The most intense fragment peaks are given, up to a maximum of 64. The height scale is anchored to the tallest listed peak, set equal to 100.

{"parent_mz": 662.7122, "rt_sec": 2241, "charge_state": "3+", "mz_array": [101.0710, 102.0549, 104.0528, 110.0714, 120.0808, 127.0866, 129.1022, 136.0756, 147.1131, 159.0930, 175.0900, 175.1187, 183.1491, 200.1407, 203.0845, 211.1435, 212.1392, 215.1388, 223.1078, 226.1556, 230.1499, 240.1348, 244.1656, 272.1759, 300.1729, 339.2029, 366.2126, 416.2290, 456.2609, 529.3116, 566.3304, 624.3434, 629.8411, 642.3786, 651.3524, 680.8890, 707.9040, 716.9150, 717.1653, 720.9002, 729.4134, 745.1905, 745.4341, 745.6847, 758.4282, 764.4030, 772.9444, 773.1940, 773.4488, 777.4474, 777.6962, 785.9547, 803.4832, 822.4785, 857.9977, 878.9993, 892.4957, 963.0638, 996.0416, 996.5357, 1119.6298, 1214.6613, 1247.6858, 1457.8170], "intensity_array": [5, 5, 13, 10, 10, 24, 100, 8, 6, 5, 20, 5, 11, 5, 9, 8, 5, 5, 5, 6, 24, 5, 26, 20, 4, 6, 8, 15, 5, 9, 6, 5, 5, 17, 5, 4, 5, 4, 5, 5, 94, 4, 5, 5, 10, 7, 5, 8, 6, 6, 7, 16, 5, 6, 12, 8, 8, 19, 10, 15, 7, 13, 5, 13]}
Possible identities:
  TKWIPLQNLKLEMFPK | fair
  TKWIPLQNIKLEMFPK | speculative
Observed mass: 1985.115 Da
Explained peaks for the first candidate: y1-H2O 129.1022 | y12++ 729.4134 | y2 244.1656 | b2 230.1499 | y13++ 785.9547 | b3 416.2290 | immonium M 104.0528 | y12 1457.8170 | immonium F 120.0808 | b4 529.3116 | y14++ 878.9993 | y7 892.4957 | y6 764.4030 | y9 1119.6298 | internal-PLQ 339.2029 | y13-NH3++ 777.4474 | y1 147.1131 | y2-H2O 226.1556 | internal-PLQNL 566.3304 | immonium E 102.0549 | y12-NH3++ 720.9002 | immonium W 159.0930 | y10++ 624.3434 | immonium Q 101.0710 | y10 1247.6858 | b2-H2O 212.1392 | y11++ 680.8890

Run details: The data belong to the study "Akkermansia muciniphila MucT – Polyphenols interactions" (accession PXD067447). The biological source of the sample is Akkermansia muciniphila ATCC BAA-835. The sample: strain: MucT (ATCC BAA-835); material: cells; medium: basal medium; treatment: vehicle control; time: 21 h. Proteins were proteolysed with trypsin. Fragmentation was carried out by HCD, with Orbitrap Exploris 480 as the instrument.